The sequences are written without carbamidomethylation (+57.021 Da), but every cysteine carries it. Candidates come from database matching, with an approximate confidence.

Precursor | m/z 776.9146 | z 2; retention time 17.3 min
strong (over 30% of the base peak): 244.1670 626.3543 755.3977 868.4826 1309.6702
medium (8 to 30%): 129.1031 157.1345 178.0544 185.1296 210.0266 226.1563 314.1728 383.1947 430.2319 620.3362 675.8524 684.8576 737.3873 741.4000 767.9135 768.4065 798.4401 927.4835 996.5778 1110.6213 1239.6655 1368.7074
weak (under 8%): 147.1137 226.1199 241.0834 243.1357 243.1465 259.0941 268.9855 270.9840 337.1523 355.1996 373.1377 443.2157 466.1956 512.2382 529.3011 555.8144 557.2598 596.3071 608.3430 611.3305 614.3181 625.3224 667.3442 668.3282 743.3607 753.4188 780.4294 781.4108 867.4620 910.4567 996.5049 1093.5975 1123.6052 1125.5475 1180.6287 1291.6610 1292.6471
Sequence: ALEENKIEPVGEPK
Probability correct: 99%
Modified residues: none; From protein: Trigger factor (tig, Q1PW16)
Ion assignments:
* 147.1137 = y1
* 244.1670 = y2
* 430.2319 = y4
* 529.3011 = y5
* 626.3543 = y6
* 755.3977 = y7
* 868.4826 = y8
* 996.5778 = y9
* 1110.6213 = y10
* 555.8144 = y10²⁺
* 1239.6655 = y11
* 620.3362 = y11²⁺
* 1368.7074 = y12
* 684.8576 = y12²⁺
* 741.4000 = y13²⁺
* 185.1296 = b2
* 314.1728 = b3
* 443.2157 = b4
* 557.2598 = b5
* 798.4401 = b7
* 927.4835 = b8
* 1123.6052 = b10
* 1180.6287 = b11
* 1309.6702 = b12
* 129.1031 = y1-H2O
* 226.1563 = y2-H2O
* 355.1996 = y3-H2O
* 608.3430 = y6-H2O
* 737.3873 = y7-H2O
* 1093.5975 = y10-NH3
* 611.3305 = y11-H2O²⁺
* 675.8524 = y12-H2O²⁺
* 667.3442 = b6-H2O
* 668.3282 = b6-NH3
* 780.4294 = b7-H2O
* 781.4108 = b7-NH3
* 910.4567 = b8-NH3
* 1291.6610 = b12-H2O
* 1292.6471 = b12-NH3
* 157.1345 = a2
* 767.9135 = p-H2O²⁺
* 768.4065 = p-NH3²⁺
* 241.0834 = internal EE-H2O
* 243.1357 = internal LE
* 243.1465 = internal NK
* 259.0941 = internal EE
* 373.1377 = internal EEN
* 383.1947 = internal EPVG

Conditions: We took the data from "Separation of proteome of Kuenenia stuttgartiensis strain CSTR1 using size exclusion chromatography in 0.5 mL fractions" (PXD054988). Taxonomy: Candidatus Kuenenia stuttgartensis. Recorded for this sample: run type: fraction series; strain: CSTR1; material: cell extract; extract: size exclusion fraction F17 (0.5 mL); fraction: F17. Proteins were proteolysed with trypsin. MS2 spectra: HCD, acquired on Orbitrap Fusion.